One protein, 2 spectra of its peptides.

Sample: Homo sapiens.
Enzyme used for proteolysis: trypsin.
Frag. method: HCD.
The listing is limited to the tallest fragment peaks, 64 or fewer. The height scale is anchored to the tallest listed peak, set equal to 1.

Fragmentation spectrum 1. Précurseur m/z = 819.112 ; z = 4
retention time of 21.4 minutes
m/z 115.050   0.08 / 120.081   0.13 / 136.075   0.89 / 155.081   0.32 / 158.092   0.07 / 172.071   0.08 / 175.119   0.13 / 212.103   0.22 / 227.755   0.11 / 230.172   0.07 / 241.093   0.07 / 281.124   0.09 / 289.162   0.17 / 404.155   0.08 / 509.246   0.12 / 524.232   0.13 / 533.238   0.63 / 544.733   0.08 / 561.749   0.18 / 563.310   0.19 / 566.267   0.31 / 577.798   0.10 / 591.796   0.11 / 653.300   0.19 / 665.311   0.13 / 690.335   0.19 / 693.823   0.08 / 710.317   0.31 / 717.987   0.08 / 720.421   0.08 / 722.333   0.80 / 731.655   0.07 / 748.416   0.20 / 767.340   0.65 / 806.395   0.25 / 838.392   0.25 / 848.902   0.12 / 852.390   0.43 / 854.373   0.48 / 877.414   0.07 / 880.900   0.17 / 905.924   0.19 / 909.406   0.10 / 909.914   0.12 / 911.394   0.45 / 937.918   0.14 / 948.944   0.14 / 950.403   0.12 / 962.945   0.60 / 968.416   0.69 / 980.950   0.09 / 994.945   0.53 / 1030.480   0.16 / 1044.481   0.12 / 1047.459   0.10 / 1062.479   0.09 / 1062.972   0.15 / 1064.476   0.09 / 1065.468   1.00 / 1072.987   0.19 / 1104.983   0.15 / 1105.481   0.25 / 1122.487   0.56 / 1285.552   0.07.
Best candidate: [TMTpro]-SGNFGGSRN[Deamidated]M[Oxidation]GGPYGGGNYGPGGSGGSGGYGGR, fairly high
Identified fragments:
m/z 115.050   0.08 <internal GG> / 120.081   0.13 <imm(F)> / 136.075   0.89 <imm(Y)> / 155.081   0.32 <internal GP> / 158.092   0.07 <y(1)-NH3> / 172.071   0.08 <internal GN> / 175.119   0.13 <y(1)> / 212.103   0.22 <internal GGP> / 227.755   0.11 <unassigned> / 230.172   0.07 <unassigned> / 241.093   0.07 <unassigned> / 281.124   0.09 <unassigned> / 289.162   0.17 <y(3)> / 404.155   0.08 <unassigned> / 509.246   0.12 <y(5)> / 524.232   0.13 <y(13)-H2O++> / 533.238   0.63 <y(13)++> / 544.733   0.08 <unassigned> / 561.749   0.18 <y(14)++> / 563.310   0.19 <b(3)> / 566.267   0.31 <y(6)> / 577.798   0.10 <unassigned> / 591.796   0.11 <b(9)++> / 653.300   0.19 <y(7)> / 665.311   0.13 <b(10)++> / 690.335   0.19 <unassigned> / 693.823   0.08 <b(11)++> / 710.317   0.31 <y(8)> / 717.987   0.08 <unassigned> / 720.421   0.08 <unassigned> / 722.333   0.80 <b(12)++> / 731.655   0.07 <unassigned> / 748.416   0.20 <unassigned> / 767.340   0.65 <y(9)> / 806.395   0.25 <unassigned> / 838.392   0.25 <unassigned> / 848.902   0.12 <unassigned> / 852.390   0.43 <b(14)++> / 854.373   0.48 <y(10)> / 877.414   0.07 <unassigned> / 880.900   0.17 <b(15)++> / 905.924   0.19 <unassigned> / 909.406   0.10 <b(16)++> / 909.914   0.12 <b(16)++ iso1> / 911.394   0.45 <y(11)> / 937.918   0.14 <b(17)++> / 948.944   0.14 <unassigned> / 950.403   0.12 <y(12)-H2O> / 962.945   0.60 <unassigned> / 968.416   0.69 <y(12)> / 980.950   0.09 <unassigned> / 994.945   0.53 <b(18)++> / 1030.480   0.16 <unassigned> / 1044.481   0.12 <unassigned> / 1047.459   0.10 <y(13)-H2O> / 1062.479   0.09 <unassigned> / 1062.972   0.15 <unassigned> / 1064.476   0.09 <unassigned> / 1065.468   1.00 <y(13)> / 1072.987   0.19 <unassigned> / 1104.983   0.15 <b(20)++> / 1105.481   0.25 <b(20)++ iso1> / 1122.487   0.56 <y(14)> / 1285.552   0.07 <y(15)>.

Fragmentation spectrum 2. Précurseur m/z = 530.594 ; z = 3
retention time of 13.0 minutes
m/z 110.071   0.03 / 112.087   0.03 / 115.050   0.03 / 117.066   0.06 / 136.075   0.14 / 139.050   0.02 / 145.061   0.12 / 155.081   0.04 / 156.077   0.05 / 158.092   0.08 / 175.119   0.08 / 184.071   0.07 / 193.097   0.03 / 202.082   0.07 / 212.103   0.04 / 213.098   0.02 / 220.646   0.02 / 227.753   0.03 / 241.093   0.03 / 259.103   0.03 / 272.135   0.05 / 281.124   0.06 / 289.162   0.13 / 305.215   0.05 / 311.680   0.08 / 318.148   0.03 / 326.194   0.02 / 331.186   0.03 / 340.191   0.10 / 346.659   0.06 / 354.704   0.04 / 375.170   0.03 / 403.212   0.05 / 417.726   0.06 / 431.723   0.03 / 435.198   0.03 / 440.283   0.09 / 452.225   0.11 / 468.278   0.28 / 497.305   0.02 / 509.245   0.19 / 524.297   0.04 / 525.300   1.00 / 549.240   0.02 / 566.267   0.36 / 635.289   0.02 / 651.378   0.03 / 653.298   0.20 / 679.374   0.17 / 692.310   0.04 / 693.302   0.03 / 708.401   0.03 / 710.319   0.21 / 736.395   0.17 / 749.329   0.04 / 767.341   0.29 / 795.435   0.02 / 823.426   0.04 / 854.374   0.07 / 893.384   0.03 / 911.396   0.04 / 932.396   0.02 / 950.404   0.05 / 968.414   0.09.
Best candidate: [TMTpro]-YGPGGSGGSGGYGGR, high
Identified fragments:
m/z 110.071   0.03 <unassigned> / 112.087   0.03 <imm(R-NH3)> / 115.050   0.03 <internal GG> / 117.066   0.06 <internal GS-CO> / 136.075   0.14 <imm(Y)> / 139.050   0.02 <unassigned> / 145.061   0.12 <internal GS> / 155.081   0.04 <internal GP> / 156.077   0.05 <unassigned> / 158.092   0.08 <y(1)-NH3> / 175.119   0.08 <y(1)> / 184.071   0.07 <internal GGS-H2O> / 193.097   0.03 <unassigned> / 202.082   0.07 <internal GGS> / 212.103   0.04 <internal GPG> / 213.098   0.02 <unassigned> / 220.646   0.02 <unassigned> / 227.753   0.03 <unassigned> / 241.093   0.03 <unassigned> / 259.103   0.03 <internal GGSG> / 272.135   0.05 <y(3)-NH3> / 281.124   0.06 <unassigned> / 289.162   0.13 <y(3)> / 305.215   0.05 <cleaved tag> / 311.680   0.08 <unassigned> / 318.148   0.03 <y(7)-H2O++> / 326.194   0.02 <unassigned> / 331.186   0.03 <unassigned> / 340.191   0.10 <unassigned> / 346.659   0.06 <y(8)-H2O++> / 354.704   0.04 <unassigned> / 375.170   0.03 <y(9)-H2O++> / 403.212   0.05 <unassigned> / 417.726   0.06 <unassigned> / 431.723   0.03 <unassigned> / 435.198   0.03 <y(4)-NH3> / 440.283   0.09 <a(1)> / 452.225   0.11 <y(4)> / 468.278   0.28 <b(1)> / 497.305   0.02 <a(2)> / 509.245   0.19 <y(5)> / 524.297   0.04 <unassigned> / 525.300   1.00 <b(2)> / 549.240   0.02 <y(6)-NH3> / 566.267   0.36 <y(6)> / 635.289   0.02 <y(7)-H2O> / 651.378   0.03 <a(4)> / 653.298   0.20 <y(7)> / 679.374   0.17 <b(4)> / 692.310   0.04 <y(8)-H2O> / 693.302   0.03 <unassigned> / 708.401   0.03 <a(5)> / 710.319   0.21 <y(8)> / 736.395   0.17 <b(5)> / 749.329   0.04 <y(9)-H2O> / 767.341   0.29 <y(9)> / 795.435   0.02 <a(6)> / 823.426   0.04 <b(6)> / 854.374   0.07 <y(10)> / 893.384   0.03 <y(11)-H2O> / 911.396   0.04 <y(11)> / 932.396   0.02 <unassigned> / 950.404   0.05 <y(12)-H2O> / 968.414   0.09 <y(12)>.

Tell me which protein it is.
Heterogeneous nuclear ribonucleoproteins A2/B1 (HNRNPA2B1, P22626).

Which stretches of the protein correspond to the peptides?
SGNFGGSRNMGGPYGGGNYGPGGSGGSGGYGGR (318-350), YGPGGSGGSGGYGGR (336-350).

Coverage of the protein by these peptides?
33 of 353 residues, which is 9%.